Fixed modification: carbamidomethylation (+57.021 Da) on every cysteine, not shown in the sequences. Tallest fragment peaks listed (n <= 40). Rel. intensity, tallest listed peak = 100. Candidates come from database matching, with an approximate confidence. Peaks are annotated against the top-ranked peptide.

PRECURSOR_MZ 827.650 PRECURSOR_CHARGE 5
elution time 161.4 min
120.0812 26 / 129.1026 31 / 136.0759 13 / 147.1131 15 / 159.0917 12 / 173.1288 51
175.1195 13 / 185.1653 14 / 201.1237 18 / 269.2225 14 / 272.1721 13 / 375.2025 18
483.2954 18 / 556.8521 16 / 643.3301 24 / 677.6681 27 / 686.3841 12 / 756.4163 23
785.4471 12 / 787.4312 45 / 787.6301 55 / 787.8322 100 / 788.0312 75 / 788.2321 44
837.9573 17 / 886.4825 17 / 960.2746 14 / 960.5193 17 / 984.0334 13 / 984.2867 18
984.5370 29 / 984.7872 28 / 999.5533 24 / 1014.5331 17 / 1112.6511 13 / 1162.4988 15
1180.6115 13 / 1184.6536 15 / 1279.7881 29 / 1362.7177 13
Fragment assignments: 147.1131 y1+, 686.3841 y6+, 785.4471 y7+, 787.6301 y34^5, 201.1237 b2+, 1180.6115 b20++, 787.4312 b20+++, 129.1026 y1-H2O+, 173.1288 a2+, 120.0812 immonium F, 787.8322 y34^5 M+1, 788.0312 y34^5 M+2, 788.2321 y34^5 M+3
Best candidate: SIPPEVKFNKPFVFLMIEQN[+0.9840]TKSPLFMGKVVNPTQK, probability 20%; else SIPPEVKFN[+0.9840]KPFVFLMIEQNTKSPLFMGKVVNPTQK, probability 15%; else SIPPEVKFNKPFVFLMIEQNTKSPLFMGKVVNPTQK picked at isotope +1, probability 15%; else SIPPEVKFNKPFVFLMIEQ[+0.9840]NTKSPLFMGKVVNPTQK, probability 10%

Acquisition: organism=Homo sapiens. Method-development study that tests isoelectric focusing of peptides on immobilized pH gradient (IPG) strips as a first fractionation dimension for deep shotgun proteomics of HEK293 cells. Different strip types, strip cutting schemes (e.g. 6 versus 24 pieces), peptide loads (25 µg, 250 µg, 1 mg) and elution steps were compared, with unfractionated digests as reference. Recorded for this sample: run type: fraction series; strain: HEK293; material: cells; dose: 250 µg peptide; fraction: 05. The experiment used HCD for fragmentation.